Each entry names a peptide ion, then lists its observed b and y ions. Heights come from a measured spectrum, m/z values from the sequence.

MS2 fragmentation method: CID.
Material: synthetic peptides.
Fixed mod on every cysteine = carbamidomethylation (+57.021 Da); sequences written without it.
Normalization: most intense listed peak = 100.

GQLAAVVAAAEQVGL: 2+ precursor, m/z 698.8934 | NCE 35
288.192(10) "y3"
299.171(5) "b3"
370.208(10) "b4"
416.250(8) "y4"
441.246(12) "b5"
540.314(95) "b6"
545.293(43) "y5"
616.330(78) "y6"
639.382(70) "b7"
687.367(43) "y7"
710.420(38) "b8"
758.404(95) "y8"
781.457(60) "b9"
852.494(58) "b10"
857.473(100) "y9"
956.541(25) "y10"
981.536(20) "b11"
1027.578(23) "y11"
1098.615(8) "y12"
1109.595(20) "b12"
1208.663(28) "b13"
1265.685(10) "b14"

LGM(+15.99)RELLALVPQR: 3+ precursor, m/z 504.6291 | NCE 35
200.619(5) "y3²⁺"
250.153(3) "y4²⁺"
303.178(1) "y2"
306.695(2) "y5²⁺"
342.214(5) "y6²⁺"
358.692(2) "b6²⁺"
398.756(3) "y7²⁺"
400.230(100) "y3"
415.234(19) "b7²⁺"
450.752(51) "b8²⁺"
499.299(28) "y4"
507.294(2) "b9²⁺"
556.828(90) "b10²⁺"
603.292(2) "b5"
605.355(1) "b11²⁺"
612.383(21) "y5"
669.384(2) "b12²⁺"
683.420(12) "y6"
716.376(3) "b6"
796.504(2) "y7"
829.460(6) "b7"
900.497(12) "b8"
1013.581(5) "b9"
1112.650(2) "b10"

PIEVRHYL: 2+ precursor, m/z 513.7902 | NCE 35
211.144(19) "b2"
295.165(18) "y2"
340.187(14) "b3"
366.711(13) "b6²⁺"
408.722(11) "y6²⁺"
432.224(7) "y3"
439.255(55) "b4"
448.243(100) "b7²⁺"
465.264(18) "y7²⁺"
588.325(14) "y4"
595.356(8) "b5"
687.394(27) "y5"
732.415(37) "b6"
816.436(87) "y6"
895.478(11) "b7"
929.520(9) "y7"

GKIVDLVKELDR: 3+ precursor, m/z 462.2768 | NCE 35
175.119(4) "y1"
186.124(8) "b2"
299.208(3) "b3"
330.687(4) "y5²⁺"
380.222(1) "y6²⁺"
398.276(1) "b4"
403.230(3) "y3"
436.764(20) "y7²⁺"
494.277(6) "y8²⁺"
513.303(6) "b5"
532.273(9) "y4"
543.811(27) "y9²⁺"
600.353(100) "y10²⁺"
605.856(4) "b11²⁺"
626.387(2) "b6"
660.367(6) "y5"
725.456(3) "b7"
759.436(1) "y6"